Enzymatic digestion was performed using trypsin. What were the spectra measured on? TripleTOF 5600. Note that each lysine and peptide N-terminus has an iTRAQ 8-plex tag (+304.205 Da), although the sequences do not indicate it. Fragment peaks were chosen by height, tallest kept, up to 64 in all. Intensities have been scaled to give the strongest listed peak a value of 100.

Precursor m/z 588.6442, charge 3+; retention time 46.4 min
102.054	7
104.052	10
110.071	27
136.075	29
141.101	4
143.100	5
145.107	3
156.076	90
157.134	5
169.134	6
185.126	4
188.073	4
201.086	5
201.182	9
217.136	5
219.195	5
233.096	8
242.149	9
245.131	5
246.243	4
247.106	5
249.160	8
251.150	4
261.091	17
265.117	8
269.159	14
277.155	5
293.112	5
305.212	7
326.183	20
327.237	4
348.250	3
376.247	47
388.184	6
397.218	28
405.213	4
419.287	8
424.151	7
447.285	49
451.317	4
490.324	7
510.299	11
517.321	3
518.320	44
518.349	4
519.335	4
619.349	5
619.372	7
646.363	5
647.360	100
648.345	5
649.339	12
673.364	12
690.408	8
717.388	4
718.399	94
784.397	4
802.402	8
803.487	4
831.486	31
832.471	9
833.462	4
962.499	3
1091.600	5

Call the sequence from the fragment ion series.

The uncharged mass of the precursor at m/z 588.6442 (3+) is 1762.911 Da.

Beginning at water plus a proton (19.018), read the y ions from the C-terminus:
y1 156.076: +137.058 = H
y2 269.159: +113.083 = L/I
y3 326.183: +57.024 = G
y4 397.218: +71.035 = A
y5 510.299: +113.081 = L/I
y6 673.364: +163.065 = Y
y7 802.402: +129.038 = E
Subtract the last y ion from the whole peptide (MH+): 961.52 = an unassigned stretch

b series, read from the N-terminus, starting from a proton (1.007):
b1 376.247: +375.240 = A with the terminal +304.21
b2 447.285: +71.038 = A
b3 518.320: +71.035 = A
b4 647.360: +129.040 = E
b5 718.399: +71.039 = A
b6 831.486: +113.087 = L/I

Given the precursor mass, the b ion at 831.486 and the y ion at 802.402 break bonds that are 131.04 apart: M

Peptide: AAAEALMEYLAGLH | calculated mass: 1762.923 Da. These steps cannot tell L from I.

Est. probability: 99%
Explained peaks: 156.076 = y1, 269.159 = y2, 326.183 = y3, 397.218 = y4, 510.299 = y5, 673.364 = y6, 802.402 = y7, 376.247 = b1, 447.285 = b2, 518.320 = b3, 647.360 = b4, 718.399 = b5, 831.486 = b6, 251.150 = y2-H2O, 784.397 = y7-H2O, 348.250 = a1, 419.287 = a2, 490.324 = a3, 619.372 = a4, 690.408 = a5, 803.487 = a6, 157.134 = AL-CO internal, 185.126 = AL internal, 201.086 = AE internal, 217.136 = LM-CO internal, 233.096 = ME-CO internal, 242.149 = LAG internal, 245.131 = LM internal, 249.160 = YL-CO internal, 261.091 = ME internal, 265.117 = EY-CO internal, 277.155 = YL internal, 293.112 = EY internal, 405.213 = YLAG internal, 424.151 = MEY internal, 102.054 = immonium E, 104.052 = immonium M, 110.071 = immonium H, 136.075 = immonium Y, 305.212 = cleaved tag